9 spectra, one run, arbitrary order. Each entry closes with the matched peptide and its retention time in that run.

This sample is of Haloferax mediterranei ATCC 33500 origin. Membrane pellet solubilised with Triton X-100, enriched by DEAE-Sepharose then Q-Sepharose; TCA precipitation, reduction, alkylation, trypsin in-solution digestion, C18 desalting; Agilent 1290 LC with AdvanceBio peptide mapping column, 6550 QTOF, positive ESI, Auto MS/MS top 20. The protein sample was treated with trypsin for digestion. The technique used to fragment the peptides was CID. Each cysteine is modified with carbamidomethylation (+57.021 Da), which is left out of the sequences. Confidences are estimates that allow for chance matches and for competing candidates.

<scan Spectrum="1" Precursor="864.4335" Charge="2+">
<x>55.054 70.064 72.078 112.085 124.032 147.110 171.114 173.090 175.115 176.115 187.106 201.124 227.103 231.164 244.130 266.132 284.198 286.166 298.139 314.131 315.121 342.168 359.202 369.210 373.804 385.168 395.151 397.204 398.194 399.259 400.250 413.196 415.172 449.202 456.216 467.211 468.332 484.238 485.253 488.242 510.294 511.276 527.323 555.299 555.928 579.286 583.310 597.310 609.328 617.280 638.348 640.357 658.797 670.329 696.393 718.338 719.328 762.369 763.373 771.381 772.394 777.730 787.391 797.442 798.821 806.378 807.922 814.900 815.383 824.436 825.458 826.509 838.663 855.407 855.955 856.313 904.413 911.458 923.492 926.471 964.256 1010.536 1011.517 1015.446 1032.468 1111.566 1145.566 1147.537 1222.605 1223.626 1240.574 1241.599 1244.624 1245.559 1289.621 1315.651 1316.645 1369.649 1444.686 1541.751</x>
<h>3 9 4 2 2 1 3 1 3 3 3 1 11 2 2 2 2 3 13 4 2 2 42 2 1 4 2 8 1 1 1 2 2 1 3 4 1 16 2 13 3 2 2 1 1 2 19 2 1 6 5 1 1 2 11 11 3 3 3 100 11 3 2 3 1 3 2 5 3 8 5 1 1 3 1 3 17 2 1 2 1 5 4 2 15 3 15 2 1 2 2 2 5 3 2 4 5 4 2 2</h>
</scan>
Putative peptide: VSPEAVLQWTEEPSR
Probability: 99%
Peak assignments:
y13(2+): 771.381
y3: 359.202
b6: 583.310
y7: 904.413
b5: 484.238
y9: 1145.566
y8: 1032.468
int PEA: 298.139
y4: 488.242
y6: 718.338
int PE: 227.103
b7: 696.393
immonium P: 70.064
int PEAV: 397.204
b8: 824.436
y5: 617.280
y14(2+): 814.900
y10: 1244.624
b9: 1010.536
int PEAVLQ: 638.348
y11 13C: 1316.645
int SPE: 314.131
immonium V: 72.078
b12: 1369.649
int SPEA: 385.168
y11: 1315.651
b2: 187.106
b10: 1111.566
y1: 175.115
y13-H2O(2+): 762.369
prec-H2O(2+): 855.407
y14-NH3(2+): 806.378
y13: 1541.751
y8-NH3: 1015.446
y12: 1444.686
b4: 413.196
b11-H2O: 1222.605
RT: 78.5 min

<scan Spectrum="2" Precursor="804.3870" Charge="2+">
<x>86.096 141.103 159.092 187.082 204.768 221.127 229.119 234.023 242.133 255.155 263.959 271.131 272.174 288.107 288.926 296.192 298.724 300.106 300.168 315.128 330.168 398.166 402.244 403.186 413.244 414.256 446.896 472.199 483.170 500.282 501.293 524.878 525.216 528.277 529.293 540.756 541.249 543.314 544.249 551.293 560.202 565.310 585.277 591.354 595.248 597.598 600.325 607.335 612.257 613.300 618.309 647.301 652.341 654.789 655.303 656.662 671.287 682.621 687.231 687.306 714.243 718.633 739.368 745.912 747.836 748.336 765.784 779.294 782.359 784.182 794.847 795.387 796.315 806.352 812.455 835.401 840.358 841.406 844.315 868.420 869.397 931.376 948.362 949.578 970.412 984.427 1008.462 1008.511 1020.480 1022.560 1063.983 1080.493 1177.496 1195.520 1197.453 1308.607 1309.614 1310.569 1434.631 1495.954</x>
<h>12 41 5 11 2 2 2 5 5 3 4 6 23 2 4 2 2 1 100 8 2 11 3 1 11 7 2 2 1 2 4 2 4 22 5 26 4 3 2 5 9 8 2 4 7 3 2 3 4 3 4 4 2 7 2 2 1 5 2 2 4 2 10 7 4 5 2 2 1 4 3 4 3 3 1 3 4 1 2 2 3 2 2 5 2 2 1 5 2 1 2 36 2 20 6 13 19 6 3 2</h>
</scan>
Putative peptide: LWIDPDESSYGAVR
Probability: 99%
Peak assignments:
b2: 300.168
y10: 1080.493
y10(2+): 540.756
a2: 272.174
b4: 528.277
y11: 1195.520
y12 13C: 1309.614
y12: 1308.607
immonium L/I: 86.096
y7: 739.368
y5: 565.310
y13(2+) 13C: 748.336
immonium W: 159.092
prec-H2O(2+): 795.387
y13(2+): 747.836
b5-H2O: 607.335
y4: 402.244
b7: 869.397
y8: 868.420
y6: 652.341
a4: 500.282
int ID: 229.119
y11-H2O: 1177.496
a7: 841.406
RT: 68.4 min

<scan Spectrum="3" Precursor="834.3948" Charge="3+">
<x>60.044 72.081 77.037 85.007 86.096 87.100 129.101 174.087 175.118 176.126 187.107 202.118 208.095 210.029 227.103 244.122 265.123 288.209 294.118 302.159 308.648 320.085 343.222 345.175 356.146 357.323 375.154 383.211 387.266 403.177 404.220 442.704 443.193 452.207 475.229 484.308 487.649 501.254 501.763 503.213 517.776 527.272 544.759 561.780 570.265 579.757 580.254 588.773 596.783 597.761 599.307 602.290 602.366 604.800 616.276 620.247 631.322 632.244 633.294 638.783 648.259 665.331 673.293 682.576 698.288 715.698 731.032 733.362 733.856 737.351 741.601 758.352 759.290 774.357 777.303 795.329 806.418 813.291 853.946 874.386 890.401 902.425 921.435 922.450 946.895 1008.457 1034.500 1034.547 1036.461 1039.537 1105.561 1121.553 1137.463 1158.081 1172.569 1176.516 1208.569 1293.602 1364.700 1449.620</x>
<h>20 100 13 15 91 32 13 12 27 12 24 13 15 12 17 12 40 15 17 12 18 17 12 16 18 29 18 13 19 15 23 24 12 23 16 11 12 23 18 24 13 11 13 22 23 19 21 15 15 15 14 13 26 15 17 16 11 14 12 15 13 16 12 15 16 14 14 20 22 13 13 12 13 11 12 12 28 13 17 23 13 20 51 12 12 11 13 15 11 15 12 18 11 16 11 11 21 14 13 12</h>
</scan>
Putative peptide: EYPEEFIQTGVSSIDGM(ox)NTLVR
Probability: 99%
Peak assignments:
immonium V: 72.081
immonium L/I: 86.096
y8: 921.435
a2: 265.123
y7: 806.418
y1: 175.118
y5: 602.366
int PEEF: 503.213
immonium S: 60.044
y14(2+): 733.362
y3: 387.266
y10: 1121.553
int PEE: 356.146
y16(2+): 853.946
int TGVS: 345.175
y11(2+): 604.800
y9: 1034.547
b11: 1293.602
y13: 1364.700
b5: 648.259
y9(2+): 517.776
b7-H2O: 890.401
b6: 795.329
b6-H2O: 777.303
b8: 1036.461
b10-H2O: 1176.516
RT: 90.8 min

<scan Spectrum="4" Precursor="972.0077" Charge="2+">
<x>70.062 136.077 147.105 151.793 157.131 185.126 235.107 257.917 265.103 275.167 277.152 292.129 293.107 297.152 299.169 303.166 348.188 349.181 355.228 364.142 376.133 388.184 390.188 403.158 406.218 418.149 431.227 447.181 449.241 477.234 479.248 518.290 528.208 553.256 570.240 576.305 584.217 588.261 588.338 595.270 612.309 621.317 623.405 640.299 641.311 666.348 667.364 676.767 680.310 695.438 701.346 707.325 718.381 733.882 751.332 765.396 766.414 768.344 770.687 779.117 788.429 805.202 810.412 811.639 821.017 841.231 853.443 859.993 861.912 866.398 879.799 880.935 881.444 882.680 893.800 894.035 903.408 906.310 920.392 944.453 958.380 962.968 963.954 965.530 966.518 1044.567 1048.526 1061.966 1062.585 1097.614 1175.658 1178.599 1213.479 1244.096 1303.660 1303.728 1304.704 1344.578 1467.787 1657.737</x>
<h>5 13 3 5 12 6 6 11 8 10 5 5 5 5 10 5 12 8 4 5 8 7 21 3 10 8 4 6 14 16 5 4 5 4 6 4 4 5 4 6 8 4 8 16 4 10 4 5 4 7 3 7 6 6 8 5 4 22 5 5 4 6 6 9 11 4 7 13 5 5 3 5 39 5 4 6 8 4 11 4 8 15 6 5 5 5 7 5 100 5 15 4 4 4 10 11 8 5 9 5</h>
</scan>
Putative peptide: LAYEYQIPSIVLYDQK
Probability: 99%
Peak assignments:
y9: 1062.585
b7: 881.444
b6: 768.344
b4: 477.234
b5: 640.299
y10: 1175.658
a4: 449.241
immonium Y: 136.077
b3: 348.188
a2: 157.131
y11: 1303.728
y5: 666.348
y2: 275.167
b6-NH3: 751.332
a7: 853.443
b2: 185.126
immonium P: 70.062
y8: 965.530
y9-H2O: 1044.567
y4: 553.256
y10(2+): 588.338
b10: 1178.599
RT: 90.3 min

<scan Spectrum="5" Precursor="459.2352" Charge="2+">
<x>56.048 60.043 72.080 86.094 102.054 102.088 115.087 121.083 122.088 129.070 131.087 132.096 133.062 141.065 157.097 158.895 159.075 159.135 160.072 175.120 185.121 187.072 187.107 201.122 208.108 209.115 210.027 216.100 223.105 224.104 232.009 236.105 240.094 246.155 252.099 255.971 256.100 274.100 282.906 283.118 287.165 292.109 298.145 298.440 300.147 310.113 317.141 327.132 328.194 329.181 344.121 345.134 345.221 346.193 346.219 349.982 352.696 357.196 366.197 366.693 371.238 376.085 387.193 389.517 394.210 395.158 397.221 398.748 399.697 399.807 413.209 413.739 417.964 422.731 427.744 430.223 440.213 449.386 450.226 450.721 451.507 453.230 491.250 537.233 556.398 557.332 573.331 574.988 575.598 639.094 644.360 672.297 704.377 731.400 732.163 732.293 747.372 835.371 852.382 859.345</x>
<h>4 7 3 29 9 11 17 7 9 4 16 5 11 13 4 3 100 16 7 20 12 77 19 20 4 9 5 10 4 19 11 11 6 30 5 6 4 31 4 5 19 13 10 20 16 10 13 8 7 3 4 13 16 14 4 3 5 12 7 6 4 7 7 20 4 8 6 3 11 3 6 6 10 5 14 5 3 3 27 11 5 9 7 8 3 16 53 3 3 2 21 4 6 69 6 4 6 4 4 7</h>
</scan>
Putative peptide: GESALDVAR
Probability: 99%
Peak assignments:
a2: 159.075
b2: 187.072
y7: 731.400
y5: 573.331
b3: 274.100
y2: 246.155
immonium L/I: 86.094
prec-H2O(2+): 450.226
y6: 644.360
y1: 175.120
y5(2+): 287.165
y3: 345.221
b4: 345.134
a4: 317.141
y7-H2O(2+): 357.196
prec-NH3(2+): 450.721
immonium E: 102.054
b4-H2O: 327.132
y7(2+): 366.197
y3-NH3: 328.194
immonium S: 60.043
immonium V: 72.080
b5-H2O: 440.213
RT: 28.0 min

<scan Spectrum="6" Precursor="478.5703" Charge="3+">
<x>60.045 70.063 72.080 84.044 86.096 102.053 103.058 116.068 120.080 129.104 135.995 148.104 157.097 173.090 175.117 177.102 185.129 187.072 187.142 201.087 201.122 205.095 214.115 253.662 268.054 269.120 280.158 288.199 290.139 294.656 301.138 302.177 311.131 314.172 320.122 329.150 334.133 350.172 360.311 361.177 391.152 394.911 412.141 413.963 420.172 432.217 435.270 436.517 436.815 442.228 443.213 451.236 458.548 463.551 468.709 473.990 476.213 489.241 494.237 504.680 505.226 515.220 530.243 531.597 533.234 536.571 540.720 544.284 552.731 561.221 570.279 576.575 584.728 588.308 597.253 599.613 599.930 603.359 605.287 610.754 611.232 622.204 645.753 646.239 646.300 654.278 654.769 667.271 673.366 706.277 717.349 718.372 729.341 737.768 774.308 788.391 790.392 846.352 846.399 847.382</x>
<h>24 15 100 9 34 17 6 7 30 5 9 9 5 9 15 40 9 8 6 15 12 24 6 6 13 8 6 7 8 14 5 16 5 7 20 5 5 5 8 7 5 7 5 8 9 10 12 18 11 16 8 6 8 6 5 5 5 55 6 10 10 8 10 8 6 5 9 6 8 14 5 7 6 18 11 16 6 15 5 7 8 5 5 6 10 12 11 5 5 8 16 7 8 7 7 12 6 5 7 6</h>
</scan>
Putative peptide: GFDAAALAEVGAADR
Probability: 99%
Peak assignments:
immonium V: 72.080
y5: 489.241
a2: 177.102
immonium L/I: 86.096
immonium F: 120.080
b2: 205.095
b3: 320.122
y6: 588.308
immonium E: 102.053
y9-H2O(2+): 442.228
b8: 717.349
y1: 175.117
y6(2+): 294.656
y8: 788.391
y4: 432.217
immonium E-H2O: 84.044
y2: 290.139
b6-H2O: 515.220
y3: 361.177
b9: 846.399
b6: 533.234
int AAA: 214.115
y9(2+): 451.236
y7-H2O(2+): 350.172
b4: 391.152
RT: 68.5 min

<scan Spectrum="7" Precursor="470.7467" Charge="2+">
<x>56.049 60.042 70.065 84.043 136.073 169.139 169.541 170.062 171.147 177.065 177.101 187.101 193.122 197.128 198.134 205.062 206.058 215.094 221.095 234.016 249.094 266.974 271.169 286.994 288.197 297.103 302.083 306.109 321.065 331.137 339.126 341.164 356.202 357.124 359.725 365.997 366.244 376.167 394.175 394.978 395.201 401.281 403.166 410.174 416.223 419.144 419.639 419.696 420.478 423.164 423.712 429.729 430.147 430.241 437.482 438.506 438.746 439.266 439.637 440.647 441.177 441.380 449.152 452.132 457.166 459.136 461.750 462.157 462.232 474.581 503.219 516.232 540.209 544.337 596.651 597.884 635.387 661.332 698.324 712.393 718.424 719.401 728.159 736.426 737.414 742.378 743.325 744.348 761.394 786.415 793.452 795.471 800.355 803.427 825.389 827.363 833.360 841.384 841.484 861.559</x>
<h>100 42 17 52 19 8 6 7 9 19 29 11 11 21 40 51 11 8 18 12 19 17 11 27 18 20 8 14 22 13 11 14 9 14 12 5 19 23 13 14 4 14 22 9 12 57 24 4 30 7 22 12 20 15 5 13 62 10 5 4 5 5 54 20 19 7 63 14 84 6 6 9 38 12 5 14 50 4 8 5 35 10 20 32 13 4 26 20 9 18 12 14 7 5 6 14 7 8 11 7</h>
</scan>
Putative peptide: M(ox)GTYALLR
Probability: 95%
Peak assignments:
prec-NH3(2+): 462.232
prec-H2O(2+): 461.750
prec-CH4SO(2+): 438.746
b2: 205.062
y5: 635.387
b5: 540.209
y6-H2O: 718.424
y6: 736.426
immonium Y: 136.073
a2: 177.065
y2: 288.197
b3: 306.109
y3: 401.281
y7: 793.452
y2-NH3: 271.169
y6-NH3: 719.401
RT: 44.1 min

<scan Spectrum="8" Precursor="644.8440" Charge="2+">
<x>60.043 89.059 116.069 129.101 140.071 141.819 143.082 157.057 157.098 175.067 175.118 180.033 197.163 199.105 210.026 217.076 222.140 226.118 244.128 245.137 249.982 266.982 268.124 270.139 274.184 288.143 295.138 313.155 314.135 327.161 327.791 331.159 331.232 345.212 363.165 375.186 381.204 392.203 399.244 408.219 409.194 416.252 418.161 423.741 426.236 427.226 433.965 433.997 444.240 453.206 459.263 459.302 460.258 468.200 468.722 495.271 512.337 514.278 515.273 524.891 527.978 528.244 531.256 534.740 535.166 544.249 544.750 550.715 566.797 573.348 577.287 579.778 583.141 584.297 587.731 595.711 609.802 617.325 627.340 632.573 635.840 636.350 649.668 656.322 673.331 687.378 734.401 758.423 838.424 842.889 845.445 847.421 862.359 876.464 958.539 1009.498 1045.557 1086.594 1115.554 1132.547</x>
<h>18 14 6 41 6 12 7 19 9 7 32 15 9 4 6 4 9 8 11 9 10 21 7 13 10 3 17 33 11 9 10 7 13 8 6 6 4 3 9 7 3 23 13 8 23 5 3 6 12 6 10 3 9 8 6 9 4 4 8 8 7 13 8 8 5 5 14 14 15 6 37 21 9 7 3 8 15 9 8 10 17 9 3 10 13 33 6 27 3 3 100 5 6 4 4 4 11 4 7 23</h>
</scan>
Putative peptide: GVSSISANIDAVR
Probability: 99%
Peak assignments:
y8: 845.445
a2: 129.101
b4-H2O: 313.155
y6: 687.378
y1: 175.118
y7: 758.423
b5-H2O: 426.236
a5: 416.252
immonium S: 60.043
prec-H2O(2+): 635.840
y11(2+): 566.797
b5: 444.240
y10: 1045.557
b3: 244.128
y2: 274.184
b2: 157.098
y4: 460.258
b3-H2O: 226.118
b7-H2O: 584.297
y11-NH3: 1115.554
b4: 331.159
int SSIS: 375.186
y10-H2O(2+): 514.278
y9: 958.539
RT: 51.8 min

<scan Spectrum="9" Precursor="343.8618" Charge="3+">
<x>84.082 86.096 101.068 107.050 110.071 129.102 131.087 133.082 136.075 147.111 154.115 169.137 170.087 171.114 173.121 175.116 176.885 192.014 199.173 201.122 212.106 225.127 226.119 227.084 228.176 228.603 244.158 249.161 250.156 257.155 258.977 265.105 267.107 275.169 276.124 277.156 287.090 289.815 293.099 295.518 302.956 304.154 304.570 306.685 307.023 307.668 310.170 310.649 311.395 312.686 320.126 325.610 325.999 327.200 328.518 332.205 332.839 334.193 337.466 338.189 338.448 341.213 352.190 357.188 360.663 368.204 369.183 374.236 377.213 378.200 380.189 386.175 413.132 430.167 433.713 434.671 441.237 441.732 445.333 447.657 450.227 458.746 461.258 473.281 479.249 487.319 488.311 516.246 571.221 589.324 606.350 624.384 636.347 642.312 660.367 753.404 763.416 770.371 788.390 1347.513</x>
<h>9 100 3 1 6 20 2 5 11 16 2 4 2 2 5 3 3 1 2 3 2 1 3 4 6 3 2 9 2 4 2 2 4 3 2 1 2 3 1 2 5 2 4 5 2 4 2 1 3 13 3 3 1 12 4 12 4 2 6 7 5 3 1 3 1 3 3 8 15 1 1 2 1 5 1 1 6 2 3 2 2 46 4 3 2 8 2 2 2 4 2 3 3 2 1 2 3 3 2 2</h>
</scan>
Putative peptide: LYEHLVQK
Probability: 99%
Peak assignments:
immonium L/I: 86.096
y7(2+): 458.746
y1-H2O: 129.102
y1: 147.111
y6(2+): 377.213
immonium Y: 136.075
a2: 249.161
y3: 374.236
y4: 487.319
prec-NH3(3+): 338.189
immonium H: 110.071
int YEH: 430.167
int EH: 267.107
y5: 624.384
int LVQ: 341.213
y6-H2O(2+): 368.204
y2: 275.169
y7-NH3(2+): 450.227
b2: 277.156
int EHL: 380.189
a3: 378.200
RT: 29.1 min